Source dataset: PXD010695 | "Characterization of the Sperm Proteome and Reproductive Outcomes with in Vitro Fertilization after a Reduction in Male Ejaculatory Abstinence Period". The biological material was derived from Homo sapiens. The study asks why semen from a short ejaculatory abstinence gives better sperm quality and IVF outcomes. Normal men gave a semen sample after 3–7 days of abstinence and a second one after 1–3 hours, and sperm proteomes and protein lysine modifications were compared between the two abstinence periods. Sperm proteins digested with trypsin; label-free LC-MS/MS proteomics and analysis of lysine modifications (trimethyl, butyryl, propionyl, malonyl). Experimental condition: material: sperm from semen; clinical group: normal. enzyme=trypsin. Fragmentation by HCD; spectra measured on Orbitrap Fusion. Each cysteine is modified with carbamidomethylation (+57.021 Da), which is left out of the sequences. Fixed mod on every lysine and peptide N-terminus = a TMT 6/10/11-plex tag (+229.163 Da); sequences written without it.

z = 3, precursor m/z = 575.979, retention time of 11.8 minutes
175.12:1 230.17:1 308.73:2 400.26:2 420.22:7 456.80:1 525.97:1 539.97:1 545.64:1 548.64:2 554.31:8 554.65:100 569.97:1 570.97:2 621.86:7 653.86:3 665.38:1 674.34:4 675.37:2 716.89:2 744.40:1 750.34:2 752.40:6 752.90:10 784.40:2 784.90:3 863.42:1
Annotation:
y1	175.12
y4	420.22
y7	750.34
y8	863.42
y10^2	675.37
b7^2	653.86
p-CH4SO^3	554.65
p-H2O^3	569.97
tag ion	230.17
Candidate sequences:
  M(ox)KELSQDSTGR (probable)
Calculated mass: 1724.9133 Da
Intensity explained: 68%
Bond coverage: 5 of 10
Protein match: Spermine synthase (SMS, P52788)
Observed mass: 1724.915 Da
Order taken from the database: K2-E3, S5-D7, S8-G10